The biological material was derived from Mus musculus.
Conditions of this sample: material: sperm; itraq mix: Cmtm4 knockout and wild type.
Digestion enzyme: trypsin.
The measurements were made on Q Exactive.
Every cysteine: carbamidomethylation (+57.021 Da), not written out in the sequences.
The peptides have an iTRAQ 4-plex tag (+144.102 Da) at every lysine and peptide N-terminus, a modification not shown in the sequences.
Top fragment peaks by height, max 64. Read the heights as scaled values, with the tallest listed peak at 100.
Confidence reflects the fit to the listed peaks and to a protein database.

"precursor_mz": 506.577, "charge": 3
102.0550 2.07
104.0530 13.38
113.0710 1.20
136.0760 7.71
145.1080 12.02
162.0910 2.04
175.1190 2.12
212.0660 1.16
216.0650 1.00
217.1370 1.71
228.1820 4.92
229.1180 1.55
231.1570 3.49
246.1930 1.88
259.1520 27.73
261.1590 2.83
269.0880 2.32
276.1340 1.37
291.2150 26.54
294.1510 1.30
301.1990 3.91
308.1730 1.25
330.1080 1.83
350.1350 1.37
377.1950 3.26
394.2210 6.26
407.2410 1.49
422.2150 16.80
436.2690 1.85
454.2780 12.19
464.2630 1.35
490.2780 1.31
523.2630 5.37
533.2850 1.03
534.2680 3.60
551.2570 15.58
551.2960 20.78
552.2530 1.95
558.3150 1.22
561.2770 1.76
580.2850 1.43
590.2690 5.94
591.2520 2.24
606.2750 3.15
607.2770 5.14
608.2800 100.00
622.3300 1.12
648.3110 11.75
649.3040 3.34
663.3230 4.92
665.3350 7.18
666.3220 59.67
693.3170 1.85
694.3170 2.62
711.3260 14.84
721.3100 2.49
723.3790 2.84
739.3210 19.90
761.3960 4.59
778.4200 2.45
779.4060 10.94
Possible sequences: {"NYEGMIDN[Ammonia-loss]YK": "75%"}
Precursor neutral mass: 1516.709 Da
Interpreted peaks: 102.0550 = immonium E | 104.0530 = immonium M | 136.0760 = immonium Y | 145.1080 = whole tag | 229.1180 = int ID | 231.1570 = a1 | 259.1520 = b1 | 291.2150 = y1 | 350.1350 = int YEG | 394.2210 = a2 | 422.2150 = b2 | 436.2690 = y2-H2O | 454.2780 = y2 | 523.2630 = a3 | 533.2850 = y3-H2O | 534.2680 = y3-NH3 | 551.2570 = b3 | 551.2960 = y3 | 580.2850 = a4 | 590.2690 = b4-H2O | 591.2520 = b4-NH3 | 608.2800 = b4 | 648.3110 = y4-H2O | 666.3220 = y4 | 711.3260 = a5 | 721.3100 = b5-H2O | 739.3210 = b5 | 761.3960 = y5-H2O | 779.4060 = y5